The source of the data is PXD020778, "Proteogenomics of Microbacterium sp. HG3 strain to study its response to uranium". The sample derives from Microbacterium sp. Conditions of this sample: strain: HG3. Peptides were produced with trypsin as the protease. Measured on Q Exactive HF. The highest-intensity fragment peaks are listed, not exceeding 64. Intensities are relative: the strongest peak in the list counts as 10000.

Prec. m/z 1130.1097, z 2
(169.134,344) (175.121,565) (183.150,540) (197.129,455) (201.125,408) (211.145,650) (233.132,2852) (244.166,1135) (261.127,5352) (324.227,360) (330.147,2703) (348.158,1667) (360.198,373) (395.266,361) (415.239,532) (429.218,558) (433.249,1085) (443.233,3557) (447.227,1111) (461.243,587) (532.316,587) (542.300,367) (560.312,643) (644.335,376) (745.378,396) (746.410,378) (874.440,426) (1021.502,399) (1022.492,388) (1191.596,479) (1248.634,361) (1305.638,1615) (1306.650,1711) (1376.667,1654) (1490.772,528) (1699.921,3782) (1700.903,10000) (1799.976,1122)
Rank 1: M(+15.99)LSIVPLLAGGGLFETGAGGSAPK
Reliability: very high, 99%
Molecular formula: C101H167N25O31S
Mass error: +3.0 ppm
Intensity explained: 71%
Observed mass: 2258.205 Da
Residues whose order the peaks leave open: M1-L2, P6-L8, G12-L13, G17-A22, P23-K24
Assigned peaks: 244.166 -> y2; 644.335 -> y8; 745.378 -> y9; 874.440 -> y10; 1021.502 -> y11; 1191.596 -> y13; 1248.634 -> y14; 1305.638 -> y15; 1376.667 -> y16; 1699.921 -> y19; 261.127 -> b2; 348.158 -> b3; 461.243 -> b4; 560.312 -> b5; 197.129 -> b2-CH4SO; 330.147 -> b3-H2O; 443.233 -> b4-H2O; 542.300 -> b5-H2O; 233.132 -> a2; 433.249 -> a4; 532.316 -> a5; 183.150 -> int(PL-CO); 201.125 -> int(LS); 211.145 -> int(PL); 324.227 -> int(PLL); 395.266 -> int(PLLA); 447.227 -> int(GLFE); 1306.650 -> y15 isotope